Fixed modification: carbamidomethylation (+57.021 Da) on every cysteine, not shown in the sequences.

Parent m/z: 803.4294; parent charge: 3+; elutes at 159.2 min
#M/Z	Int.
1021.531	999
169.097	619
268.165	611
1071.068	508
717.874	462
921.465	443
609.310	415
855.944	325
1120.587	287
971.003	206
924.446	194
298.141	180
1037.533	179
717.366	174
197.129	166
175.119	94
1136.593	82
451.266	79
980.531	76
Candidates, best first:
- APVVTVMGHVDHGKTSLLDYIR (prob. 90%)
Elemental formula: C107H174N30O31S; Explained intensity: 72%; Bond coverage: 9 of 21; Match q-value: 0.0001; Taxon: Pseudomonas putida; Order not shown by the fragments: A1-P2, G8-K14, T15-D19, Y20-I21
Fragment matches: 169.097 b2 | 175.119 y1 | 197.129 internal PV | 268.165 b3 | 451.266 y3 | 855.944 y15(2+) | 921.465 y16(2+) | 971.003 y17(2+) | 980.531 y8 | 1021.531 y18(2+) | 1071.068 y19(2+) | 1120.587 y20(2+)

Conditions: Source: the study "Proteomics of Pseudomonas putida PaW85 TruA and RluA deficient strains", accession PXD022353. The material is from Pseudomonas putida KT2440. Conditions of this sample: strain: PaW85 (KT2440 isogenic); material: whole cells; genotype: wild type; medium: M9 glucose + casamino acids; time: mid-log phase. The protease used was trypsin. Instrument for these spectra: LTQ Orbitrap XL.